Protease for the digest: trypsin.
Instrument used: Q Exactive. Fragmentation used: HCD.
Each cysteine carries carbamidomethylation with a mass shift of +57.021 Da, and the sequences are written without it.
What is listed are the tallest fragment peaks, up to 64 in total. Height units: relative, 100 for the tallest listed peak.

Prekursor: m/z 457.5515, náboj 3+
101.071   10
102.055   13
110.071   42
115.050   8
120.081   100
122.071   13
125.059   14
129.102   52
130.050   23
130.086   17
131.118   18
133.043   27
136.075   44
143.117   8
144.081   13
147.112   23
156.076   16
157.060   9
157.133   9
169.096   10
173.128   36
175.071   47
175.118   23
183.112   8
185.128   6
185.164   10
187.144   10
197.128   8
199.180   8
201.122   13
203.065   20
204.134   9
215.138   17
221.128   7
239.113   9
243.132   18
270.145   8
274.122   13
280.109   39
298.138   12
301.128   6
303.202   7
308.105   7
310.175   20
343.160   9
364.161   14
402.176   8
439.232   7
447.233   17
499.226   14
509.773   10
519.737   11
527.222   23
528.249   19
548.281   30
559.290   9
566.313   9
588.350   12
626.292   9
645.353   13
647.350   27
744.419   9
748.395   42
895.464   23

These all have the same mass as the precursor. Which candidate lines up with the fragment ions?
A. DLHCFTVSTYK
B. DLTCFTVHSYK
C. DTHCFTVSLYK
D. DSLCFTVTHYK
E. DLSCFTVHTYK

Result: D, DSLCFTVTHYK. Totals of matched b and y ions: 2 for A, 2 for B, 2 for C, 9 for D and 7 for E.

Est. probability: 99%
Peak labels: 147.11 -> y1, 310.18 -> y2, 447.23 -> y3, 548.28 -> y4, 647.35 -> y5, 748.40 -> y6, 895.46 -> y7, 528.25 -> y8^2+, 203.07 -> b2, 129.10 -> y1-H2O, 130.09 -> y1-NH3, 439.23 -> y7-H2O^2+, 519.74 -> y8-NH3^2+, 298.14 -> b3-H2O, 175.07 -> a2, 173.13 -> int SL-CO, 183.11 -> int SL-H2O, 201.12 -> int SL, 239.11 -> int TH, 274.12 -> int LC, 280.11 -> int CF-CO, 301.13 -> int HY, 308.11 -> int CF, 402.18 -> int THY, 110.07 -> H immonium, 120.08 -> F immonium, 133.04 -> C(cam) immonium, 136.08 -> Y immonium